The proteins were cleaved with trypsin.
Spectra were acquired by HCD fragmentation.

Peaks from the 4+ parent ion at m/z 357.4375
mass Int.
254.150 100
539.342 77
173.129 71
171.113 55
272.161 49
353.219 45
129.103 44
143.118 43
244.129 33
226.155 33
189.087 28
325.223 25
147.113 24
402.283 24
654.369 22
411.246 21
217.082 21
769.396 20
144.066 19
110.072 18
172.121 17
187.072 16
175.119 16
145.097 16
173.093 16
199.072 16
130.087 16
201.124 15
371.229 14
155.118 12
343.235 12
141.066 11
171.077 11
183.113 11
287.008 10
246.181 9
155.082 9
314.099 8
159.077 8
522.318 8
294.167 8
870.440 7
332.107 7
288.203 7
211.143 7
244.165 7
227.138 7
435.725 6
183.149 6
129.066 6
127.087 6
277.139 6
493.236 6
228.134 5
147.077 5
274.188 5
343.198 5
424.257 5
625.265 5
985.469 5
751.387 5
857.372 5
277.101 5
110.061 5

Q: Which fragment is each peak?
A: 147.113 y1 +K, 246.181 y2 +V, 402.283 y3 +R, 539.342 y4 +H, 654.369 y5 +D, 769.396 y6 +D, 870.440 y7 +T, 435.725 y7(2+), 985.469 y8 +D, 493.236 y8(2+), 171.113 b2 +VA, 272.161 b3 +T, 371.229 b4 +V, 129.103 y1-H2O, 130.087 y1-NH3, 522.318 y4-NH3, 751.387 y6-H2O, 254.150 b3-H2O, 353.219 b4-H2O, 424.257 b5-H2O, 143.118 a2, 244.165 a3, 343.235 a4, 145.097 AT-CO internal, 155.082 AT-H2O internal, 159.077 AD-CO internal, 173.093 AT internal, 173.129 TV-CO internal, 183.113 TV-H2O internal, 187.072 AD internal, 189.087 DT-CO internal, 199.072 DT-H2O internal, 201.124 TV internal, 217.082 DT internal, 294.167 HR internal, 314.099 DTD-H2O internal, 332.107 DTD internal, 343.198 ATVA internal, 110.072 immonium H

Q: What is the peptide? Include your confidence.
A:
1) VATVADTDDHRVK (prob. 0.99)